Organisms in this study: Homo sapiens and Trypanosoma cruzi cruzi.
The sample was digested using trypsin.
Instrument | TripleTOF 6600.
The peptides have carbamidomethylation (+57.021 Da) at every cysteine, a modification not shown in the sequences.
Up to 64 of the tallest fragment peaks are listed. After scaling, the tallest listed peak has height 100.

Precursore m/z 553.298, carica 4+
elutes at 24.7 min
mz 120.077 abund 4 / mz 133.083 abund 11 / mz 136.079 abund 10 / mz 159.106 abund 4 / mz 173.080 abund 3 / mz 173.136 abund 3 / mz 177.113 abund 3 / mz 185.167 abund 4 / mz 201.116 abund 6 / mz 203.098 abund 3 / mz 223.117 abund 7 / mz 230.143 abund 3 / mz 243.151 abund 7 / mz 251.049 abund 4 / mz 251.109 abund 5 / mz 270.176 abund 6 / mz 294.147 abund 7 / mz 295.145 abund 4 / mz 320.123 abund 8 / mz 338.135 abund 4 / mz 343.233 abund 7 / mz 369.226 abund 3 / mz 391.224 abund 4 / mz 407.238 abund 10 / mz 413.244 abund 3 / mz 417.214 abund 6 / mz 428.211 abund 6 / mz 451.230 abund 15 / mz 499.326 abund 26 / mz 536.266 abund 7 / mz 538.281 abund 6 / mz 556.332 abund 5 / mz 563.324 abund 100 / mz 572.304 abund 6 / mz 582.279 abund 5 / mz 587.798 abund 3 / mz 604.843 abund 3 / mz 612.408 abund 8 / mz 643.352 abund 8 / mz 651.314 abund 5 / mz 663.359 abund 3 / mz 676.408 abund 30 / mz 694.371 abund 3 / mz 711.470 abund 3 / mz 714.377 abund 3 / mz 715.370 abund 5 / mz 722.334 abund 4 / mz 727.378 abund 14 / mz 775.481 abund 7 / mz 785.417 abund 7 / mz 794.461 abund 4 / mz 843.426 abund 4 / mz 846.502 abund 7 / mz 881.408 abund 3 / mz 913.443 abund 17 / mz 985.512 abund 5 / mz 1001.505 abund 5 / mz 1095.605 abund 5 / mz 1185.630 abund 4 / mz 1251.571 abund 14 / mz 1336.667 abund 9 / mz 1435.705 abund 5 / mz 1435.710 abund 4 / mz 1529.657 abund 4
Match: YSSLAEAASKADGLAVIGVLM[Oxidation]K
Probability correct: 90%
Alternatives: none close
Elemental formula: C97H164N24O32S
Taxon: Homo sapiens
Measured neutral mass: 2209.163 Da
Stretches of unproven order: Y1-S3, L4-A7, A8-G13, G18-V19, M21-K22
Peak identities: y5 563.324, y6 676.408, y5-CH4SO 499.326, b13 1251.571, y3 407.238, b3-H2O 320.123, y6-CH4SO 612.408, y2 294.147, y3-CH4SO 343.233, y8 846.502, y7 775.481, int(GVLM[Oxidation]) 417.214, b15 1435.705, b7 722.334, b3 338.135